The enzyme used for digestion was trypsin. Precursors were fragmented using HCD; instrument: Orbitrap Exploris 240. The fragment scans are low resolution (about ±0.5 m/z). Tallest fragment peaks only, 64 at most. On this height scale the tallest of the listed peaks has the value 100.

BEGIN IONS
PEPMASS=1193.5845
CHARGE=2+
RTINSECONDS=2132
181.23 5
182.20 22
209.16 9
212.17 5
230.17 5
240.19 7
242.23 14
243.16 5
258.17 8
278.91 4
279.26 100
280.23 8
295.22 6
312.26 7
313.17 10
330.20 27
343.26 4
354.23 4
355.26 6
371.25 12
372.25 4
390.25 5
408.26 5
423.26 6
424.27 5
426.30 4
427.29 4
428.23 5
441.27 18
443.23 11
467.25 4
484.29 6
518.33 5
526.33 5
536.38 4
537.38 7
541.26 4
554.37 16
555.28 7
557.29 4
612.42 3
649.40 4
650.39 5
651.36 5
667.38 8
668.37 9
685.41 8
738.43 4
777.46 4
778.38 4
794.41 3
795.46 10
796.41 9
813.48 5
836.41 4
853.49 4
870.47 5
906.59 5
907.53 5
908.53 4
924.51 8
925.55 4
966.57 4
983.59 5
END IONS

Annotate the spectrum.
y1 +Y at 182.20; y2 +P at 279.26; y3 +E at 408.26; y4 +Q at 536.38; y5 +L at 649.40; b3 +NSQ at 330.20; b4 +I at 443.23; b5 +N at 557.29; b6 +Q at 685.41; b7 +Q at 813.48; b8 +G at 870.47; b9 +I at 983.59; y3-H2O at 390.25; y4-H2O at 518.33; b3-H2O at 312.26; b3-NH3 at 313.17; b4-NH3 at 426.30; b6-H2O at 667.38; b6-NH3 at 668.37; b7-H2O at 795.46; b8-NH3 at 853.49; b9-NH3 at 966.57

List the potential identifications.
NSQINQQGISNPNTQILQEPY (99%)

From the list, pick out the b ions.
b3, b4, b5, b6, b7, b8 and b9.

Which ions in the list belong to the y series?
y1, y2, y3, y4 and y5.

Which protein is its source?
Bee antiviral protein-1 (bap-1, A0A222LPT2), residues 186 to 206 (shared; other genes: 1).